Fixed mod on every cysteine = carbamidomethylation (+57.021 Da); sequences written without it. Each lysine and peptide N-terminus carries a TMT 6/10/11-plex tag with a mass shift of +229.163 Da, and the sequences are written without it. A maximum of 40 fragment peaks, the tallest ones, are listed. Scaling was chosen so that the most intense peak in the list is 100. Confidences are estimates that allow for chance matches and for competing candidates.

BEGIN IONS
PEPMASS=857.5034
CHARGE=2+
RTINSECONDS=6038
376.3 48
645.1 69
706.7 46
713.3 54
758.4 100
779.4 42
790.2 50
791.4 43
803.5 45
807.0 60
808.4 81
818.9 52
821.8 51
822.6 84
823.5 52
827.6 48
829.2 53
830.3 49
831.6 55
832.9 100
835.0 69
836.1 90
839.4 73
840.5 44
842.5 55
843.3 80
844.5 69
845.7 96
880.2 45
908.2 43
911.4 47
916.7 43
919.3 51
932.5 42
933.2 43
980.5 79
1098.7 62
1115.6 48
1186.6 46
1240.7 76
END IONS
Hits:
1. QGLANVVSLEWLR (prob. 90%)
Modified residues: only the fixed ones | Explained intensity: 13% | Bond coverage: 5 of 12 | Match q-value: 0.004 | From protein: Ubiquitin-protein ligase E3C (UBE3C, Q15386) | Species: Homo sapiens | Observed mass: 1712.992 Da
Peak annotations: 803.5 y6; 1115.6 y9; 1186.6 y10; 713.3 b5; 911.4 b7; 1240.7 b10

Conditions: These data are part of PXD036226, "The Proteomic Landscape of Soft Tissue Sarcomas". The origin of the sample is Homo sapiens. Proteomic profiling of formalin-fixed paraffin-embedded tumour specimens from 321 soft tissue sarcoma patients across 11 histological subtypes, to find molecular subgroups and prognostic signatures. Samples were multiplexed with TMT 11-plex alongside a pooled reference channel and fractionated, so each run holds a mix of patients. Sample conditions: material: formalin-fixed paraffin-embedded tumour tissue; clinical group: soft tissue sarcoma; mixed: 10 sarcoma patient samples plus pooled reference; fraction: high-pH fraction 04. Digested with trypsin. Fragmentation: CID; instrument: Orbitrap Fusion Lumos. Fragment m/z values are accurate only to about 0.5.